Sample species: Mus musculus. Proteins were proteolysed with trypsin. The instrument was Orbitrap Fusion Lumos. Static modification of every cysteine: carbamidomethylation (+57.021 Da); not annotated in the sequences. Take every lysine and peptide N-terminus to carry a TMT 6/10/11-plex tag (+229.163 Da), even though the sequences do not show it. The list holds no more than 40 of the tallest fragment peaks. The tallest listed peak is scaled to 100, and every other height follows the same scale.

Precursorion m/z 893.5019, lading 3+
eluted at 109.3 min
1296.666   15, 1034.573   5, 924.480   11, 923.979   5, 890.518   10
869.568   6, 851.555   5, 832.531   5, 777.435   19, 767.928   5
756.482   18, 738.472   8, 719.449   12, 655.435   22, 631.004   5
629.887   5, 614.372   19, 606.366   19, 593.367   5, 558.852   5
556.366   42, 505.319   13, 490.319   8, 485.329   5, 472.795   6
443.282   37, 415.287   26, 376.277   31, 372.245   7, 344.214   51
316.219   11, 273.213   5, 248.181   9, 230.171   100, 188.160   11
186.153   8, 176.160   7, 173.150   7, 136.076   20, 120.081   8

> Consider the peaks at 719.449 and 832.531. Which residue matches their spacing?
It works out to 113.082, which fits leucine or isoleucine (L/I) (residue mass 113.084).

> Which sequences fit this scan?
NVLVTLYERDEGNNLLTEK
Posterior probability: 0.99

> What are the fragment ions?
{"230.171": "tag ion", "344.214": "b1", "556.366": "b3", "443.282": "b2", "376.277": "y1", "415.287": "a2", "655.435": "b4", "136.076": "imm(Y)", "606.366": "y3", "756.482": "b5", "505.319": "y2", "719.449": "y4", "924.480": "b14++ isotope", "316.219": "a1", "738.472": "b5-H2O", "869.568": "b6", "923.979": "b14++", "832.531": "y5", "851.555": "b6-H2O"}

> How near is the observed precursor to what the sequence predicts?
The error is +5.5 ppm, given a calculated m/z of 893.4970.

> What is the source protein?
SPARC (Sparc, P07214), residues 172 to 190.

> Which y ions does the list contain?
y1, y2, y3, y4 and y5.

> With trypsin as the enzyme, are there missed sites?
Uncut after R9; total 1.